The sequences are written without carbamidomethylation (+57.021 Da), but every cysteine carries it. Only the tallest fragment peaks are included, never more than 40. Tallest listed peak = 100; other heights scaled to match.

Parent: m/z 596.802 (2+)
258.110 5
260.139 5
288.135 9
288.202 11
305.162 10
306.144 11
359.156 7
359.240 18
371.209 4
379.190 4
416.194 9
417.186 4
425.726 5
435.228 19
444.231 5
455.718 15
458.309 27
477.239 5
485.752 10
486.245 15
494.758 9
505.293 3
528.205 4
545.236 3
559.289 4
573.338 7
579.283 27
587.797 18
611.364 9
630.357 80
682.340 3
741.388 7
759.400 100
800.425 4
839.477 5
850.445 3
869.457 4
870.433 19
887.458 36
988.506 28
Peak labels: y2 288.20, y3 359.24, y4 458.31, y5 573.34, y6 630.36, y7 759.40, y8 887.46, y8++ 444.23, y9 988.51, y9++ 494.76, b3 306.14, y7-H2O 741.39, y8-NH3 870.43, y8-H2O++ 435.23, y9-H2O++ 485.75, y9-NH3++ 486.25, y10-H2O++ 559.29, b3-H2O 288.14, b4-H2O 416.19, b5-H2O 545.24, prec-H2O++ 587.80, internal QE 258.11, internal TQE 359.16
Proposed peptide: GFTQEGDVALR
Confidence: 99%
Modified residues: none
Elemental formula: C51H81N15O18
Bonds covered: 8 of 10
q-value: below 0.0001
From protein: FtsH ternary system domain-containing protein (MXAN_2899, Q1D8B3)
Location: 50-60
Organism: Myxococcus xanthus
Observed mass: 1191.589 Da

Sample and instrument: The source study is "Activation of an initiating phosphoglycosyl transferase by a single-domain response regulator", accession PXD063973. The sample was obtained from Myxococcus xanthus DK 1622. Recorded for this sample: strain: DK1622 background; material: cells. Proteolysis was carried out with trypsin. Acquired on Orbitrap Exploris 480 with HCD.